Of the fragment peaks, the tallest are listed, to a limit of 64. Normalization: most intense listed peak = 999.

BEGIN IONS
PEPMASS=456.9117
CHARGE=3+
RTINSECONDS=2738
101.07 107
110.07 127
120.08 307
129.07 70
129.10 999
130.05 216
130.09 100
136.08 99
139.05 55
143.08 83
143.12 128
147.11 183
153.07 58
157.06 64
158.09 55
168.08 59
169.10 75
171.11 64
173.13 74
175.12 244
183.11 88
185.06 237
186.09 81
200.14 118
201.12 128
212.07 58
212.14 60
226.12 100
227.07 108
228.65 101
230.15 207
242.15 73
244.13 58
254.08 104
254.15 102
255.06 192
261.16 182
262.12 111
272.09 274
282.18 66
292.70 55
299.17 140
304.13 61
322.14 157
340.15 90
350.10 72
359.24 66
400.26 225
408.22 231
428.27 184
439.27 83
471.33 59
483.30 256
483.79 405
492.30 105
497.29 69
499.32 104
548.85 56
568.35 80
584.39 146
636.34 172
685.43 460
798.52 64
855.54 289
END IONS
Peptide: KASLVSM[Oxidation]DIFNK
Match probability: 99%
Modifications: oxidation on M7 | Calculated monoisotopic mass: 1367.7119 Da | Mass error: +1.0 ppm | Share of listed intensity explained: 31% | Cleavages seen: 7 of 11 | Measured neutral mass: 1367.713 Da
Assignments: 147.11 is y(1) +K; 261.16 is y(2) +N; 408.22 is y(3) +F; 636.34 is y(5) +DI; 200.14 is b(2) +KA; 400.26 is b(4) +SL; 499.32 is b(5) +V; 129.10 is y(1)-H2O; 130.09 is y(1)-NH3; 244.13 is y(2)-NH3; 183.11 is b(2)-NH3; 568.35 is b(6)-H2O; 471.33 is a(5); 120.08 is immonium F

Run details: organism=Drosophila melanogaster. The protease here was trypsin. Fragment spectra were generated by HCD and measured on Q Exactive.